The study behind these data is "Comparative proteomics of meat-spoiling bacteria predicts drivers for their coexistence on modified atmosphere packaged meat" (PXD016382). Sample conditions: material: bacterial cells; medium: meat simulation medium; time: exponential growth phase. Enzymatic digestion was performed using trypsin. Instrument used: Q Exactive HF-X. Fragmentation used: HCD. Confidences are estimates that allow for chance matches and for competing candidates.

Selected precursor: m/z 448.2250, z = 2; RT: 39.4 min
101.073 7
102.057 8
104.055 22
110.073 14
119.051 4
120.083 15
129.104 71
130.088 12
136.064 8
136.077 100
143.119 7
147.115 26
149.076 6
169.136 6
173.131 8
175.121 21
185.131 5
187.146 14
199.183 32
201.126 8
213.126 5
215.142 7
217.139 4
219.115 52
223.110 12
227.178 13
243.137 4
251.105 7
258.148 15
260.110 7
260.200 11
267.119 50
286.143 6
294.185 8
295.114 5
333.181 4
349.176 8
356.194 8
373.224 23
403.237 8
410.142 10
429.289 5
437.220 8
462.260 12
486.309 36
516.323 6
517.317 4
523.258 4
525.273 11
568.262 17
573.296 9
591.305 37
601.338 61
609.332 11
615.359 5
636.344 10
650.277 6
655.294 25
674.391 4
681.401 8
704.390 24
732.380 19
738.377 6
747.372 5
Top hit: YMDLPTR (0.99)
PTMs: none
Formula: C39H62N10O12S
Calculated mass: 894.4269 Da
Precursor error: +9.5 ppm
Cleavages seen: 5 of 6
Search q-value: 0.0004
Assigned peaks: imm Y at 136.077, y5 at 601.338, a2 at 267.119, y4 at 486.309, y3 at 373.224, imm M at 104.055, y1 at 175.121, y6 at 732.380, b3 at 410.142, y3-17 at 356.194, b2 at 295.114